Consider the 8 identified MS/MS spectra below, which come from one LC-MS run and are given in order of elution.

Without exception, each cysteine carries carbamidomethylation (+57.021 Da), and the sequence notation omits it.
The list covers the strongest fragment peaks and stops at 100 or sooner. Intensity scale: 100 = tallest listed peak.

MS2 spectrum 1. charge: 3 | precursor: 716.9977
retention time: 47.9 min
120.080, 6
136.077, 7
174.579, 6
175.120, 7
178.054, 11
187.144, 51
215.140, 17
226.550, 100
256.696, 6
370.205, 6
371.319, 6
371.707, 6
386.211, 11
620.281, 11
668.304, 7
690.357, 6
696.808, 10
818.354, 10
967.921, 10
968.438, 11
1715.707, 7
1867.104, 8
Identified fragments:
175.120 y1
620.281 y5
668.304 y11++
696.808 y12++
818.354 y14++
967.921 y17++
215.140 b2
187.144 a2
120.080 imm(F)
Top candidate: TLADINEGFGDMHKGDCIR - 0.90
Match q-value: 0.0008

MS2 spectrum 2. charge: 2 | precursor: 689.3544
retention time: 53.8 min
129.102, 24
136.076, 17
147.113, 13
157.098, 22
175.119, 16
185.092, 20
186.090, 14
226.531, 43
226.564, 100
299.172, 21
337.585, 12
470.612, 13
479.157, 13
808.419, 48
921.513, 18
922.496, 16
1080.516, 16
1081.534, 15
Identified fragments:
147.113 y1
808.419 y7
921.513 y8
185.092 b2
129.102 y1-H2O
157.098 a2
299.172 int(NAI)
136.076 imm(Y)
Top candidate: SPSNAIGYLDNVK - 0.90
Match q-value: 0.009; Protein match: Acetyl-CoA synthetase-like protein (FOMPIDRAFT_150709, S8DTQ1); Protein positions: 407-419

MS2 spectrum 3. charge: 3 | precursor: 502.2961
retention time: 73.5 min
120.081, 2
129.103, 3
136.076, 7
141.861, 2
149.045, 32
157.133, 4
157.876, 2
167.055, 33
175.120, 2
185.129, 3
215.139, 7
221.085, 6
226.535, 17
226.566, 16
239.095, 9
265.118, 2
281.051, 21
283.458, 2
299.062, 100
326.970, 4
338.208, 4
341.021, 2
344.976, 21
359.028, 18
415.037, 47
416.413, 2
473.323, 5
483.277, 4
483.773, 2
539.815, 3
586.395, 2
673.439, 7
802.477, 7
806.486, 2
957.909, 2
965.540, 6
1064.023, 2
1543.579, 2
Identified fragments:
175.120 y1
473.323 y4
586.395 y5
673.439 y6
802.477 y7
965.540 y8
483.277 y8++
539.815 y9++
338.208 b3-H2O
215.139 a2
136.076 imm(Y)
Top candidate: ELIALYESIGIKR - 0.90
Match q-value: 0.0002; Protein match: Transaldolase (DAEQUDRAFT_732303, A0A165LR29); Protein positions: 115-127

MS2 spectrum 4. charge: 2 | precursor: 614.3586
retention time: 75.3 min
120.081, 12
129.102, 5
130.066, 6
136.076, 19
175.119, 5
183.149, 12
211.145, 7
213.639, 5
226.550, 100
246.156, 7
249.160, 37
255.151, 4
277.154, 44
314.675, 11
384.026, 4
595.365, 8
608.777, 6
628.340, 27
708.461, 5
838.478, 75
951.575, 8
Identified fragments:
175.119 y1
246.156 y2
628.340 y6
314.675 y6++
838.478 y8
277.154 b2
249.160 a2
183.149 int(IP-CO)
211.145 int(IP)
136.076 imm(Y)
Top candidate: IYIPLPGVEAR - 0.99
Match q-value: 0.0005

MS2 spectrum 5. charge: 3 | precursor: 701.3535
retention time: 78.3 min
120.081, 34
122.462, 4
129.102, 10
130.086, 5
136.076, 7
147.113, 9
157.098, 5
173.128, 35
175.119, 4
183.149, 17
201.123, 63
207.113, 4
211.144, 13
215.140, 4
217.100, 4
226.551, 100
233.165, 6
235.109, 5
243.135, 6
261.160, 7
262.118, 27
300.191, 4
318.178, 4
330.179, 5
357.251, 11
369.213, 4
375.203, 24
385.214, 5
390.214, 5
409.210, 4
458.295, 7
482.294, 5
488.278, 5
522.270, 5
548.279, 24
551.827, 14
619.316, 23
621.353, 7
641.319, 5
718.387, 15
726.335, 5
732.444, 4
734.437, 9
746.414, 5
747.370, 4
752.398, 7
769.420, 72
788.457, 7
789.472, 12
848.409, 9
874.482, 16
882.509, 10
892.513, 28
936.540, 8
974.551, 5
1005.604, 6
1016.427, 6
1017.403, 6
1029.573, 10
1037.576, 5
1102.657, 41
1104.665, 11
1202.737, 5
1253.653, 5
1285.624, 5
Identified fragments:
175.119 y1
390.214 y4
548.279 y6
619.316 y7
718.387 y8
874.482 y10
243.135 b2
1016.427 b8
1285.624 b11
215.140 a2
Top candidate: IEEWSQQDLVGVVAGTGTGR - 0.90
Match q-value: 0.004; Protein match: 3-hydroxyisobutyryl-CoA hydrolase (FOMPIDRAFT_126076, S8FBQ0); Protein positions: 46-65
Probable co-eluting peptide: TVVPISALYTPLK [z=2] - y1 147.113, b2 201.123, b3 300.191, y3 357.251, y8 892.513, y9 1005.604, y10 1102.657

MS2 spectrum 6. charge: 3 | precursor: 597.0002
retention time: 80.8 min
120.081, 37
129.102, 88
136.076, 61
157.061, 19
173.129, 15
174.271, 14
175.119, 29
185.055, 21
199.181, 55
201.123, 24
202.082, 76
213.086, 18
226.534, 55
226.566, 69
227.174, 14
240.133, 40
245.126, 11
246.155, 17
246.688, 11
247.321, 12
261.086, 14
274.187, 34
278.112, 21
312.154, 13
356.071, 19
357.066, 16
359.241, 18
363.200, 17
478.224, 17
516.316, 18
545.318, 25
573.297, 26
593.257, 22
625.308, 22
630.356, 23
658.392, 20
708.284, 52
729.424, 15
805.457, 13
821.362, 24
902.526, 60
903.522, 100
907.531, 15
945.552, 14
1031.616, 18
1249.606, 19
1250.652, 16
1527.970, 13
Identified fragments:
175.119 y1
274.187 y2
573.297 y5
1249.606 y11
625.308 y11++
227.174 b2
199.181 a2
Top candidate: LISILPDVLHDPSDVR - 0.90
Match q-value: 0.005; Protein match: Nuclear pore complex protein NUP96 C-terminal domain-containing protein (FOMPIDRAFT_1118865, S8EC92); Protein positions: 806-821

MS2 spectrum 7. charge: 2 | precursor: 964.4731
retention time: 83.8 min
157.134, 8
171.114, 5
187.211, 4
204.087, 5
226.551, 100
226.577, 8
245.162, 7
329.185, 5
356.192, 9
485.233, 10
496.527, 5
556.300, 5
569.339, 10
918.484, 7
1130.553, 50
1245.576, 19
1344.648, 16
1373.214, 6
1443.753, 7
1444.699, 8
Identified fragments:
918.484 y8
1130.553 y10
1245.576 y11
1344.648 y12
171.114 b2
356.192 b4
485.233 b5
Top candidate: LGGQEVVDPDELMAEAVR - 0.90
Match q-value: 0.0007; Protein match: beta-glucosidase (FOMPIDRAFT_80649, S8DU32); Protein positions: 562-579

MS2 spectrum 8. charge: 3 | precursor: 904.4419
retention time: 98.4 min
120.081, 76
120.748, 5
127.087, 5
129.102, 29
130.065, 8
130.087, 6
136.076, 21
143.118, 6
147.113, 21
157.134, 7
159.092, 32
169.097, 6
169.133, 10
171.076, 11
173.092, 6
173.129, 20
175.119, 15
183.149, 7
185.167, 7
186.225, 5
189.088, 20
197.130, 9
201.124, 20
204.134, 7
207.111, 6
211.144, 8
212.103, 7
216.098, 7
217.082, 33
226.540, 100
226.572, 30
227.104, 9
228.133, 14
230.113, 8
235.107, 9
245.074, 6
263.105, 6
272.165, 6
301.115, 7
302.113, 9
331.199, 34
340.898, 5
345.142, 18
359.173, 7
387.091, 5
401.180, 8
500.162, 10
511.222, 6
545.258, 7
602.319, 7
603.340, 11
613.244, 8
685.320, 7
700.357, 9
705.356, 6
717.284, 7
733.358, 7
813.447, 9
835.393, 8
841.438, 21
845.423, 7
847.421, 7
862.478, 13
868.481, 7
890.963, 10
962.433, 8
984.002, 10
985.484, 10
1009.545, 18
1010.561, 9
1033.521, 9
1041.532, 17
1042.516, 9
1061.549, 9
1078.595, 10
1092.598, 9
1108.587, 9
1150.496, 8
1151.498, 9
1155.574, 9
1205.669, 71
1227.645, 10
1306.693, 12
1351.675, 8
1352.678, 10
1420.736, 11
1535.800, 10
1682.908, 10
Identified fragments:
147.113 y1
331.199 y3
602.319 y5
862.478 y7
1009.545 y8
1205.669 y10
603.340 y10++
1306.693 y11
1420.736 y12
841.438 y14++
890.963 y15++
984.002 y16++
1041.532 y17++
217.082 b2
129.102 y1-H2O
130.087 y1-NH3
500.162 b5-NH3
613.244 b6-NH3
189.088 a2
301.115 int(EGN)
401.180 int(DWV)
120.081 imm(F)
159.092 imm(W)
Top candidate: TDEGNLDWVFNNTPVFFIRDPSK - 0.99
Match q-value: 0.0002; Protein match: Catalase (FOMPIDRAFT_1147363, S8E811); Protein positions: 126-148

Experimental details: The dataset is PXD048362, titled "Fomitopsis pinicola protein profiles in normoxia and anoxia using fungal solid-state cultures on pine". Source species: Fomitopsis pinicola. The proteins were cleaved with trypsin. What were the spectra measured on? Orbitrap Exploris 480.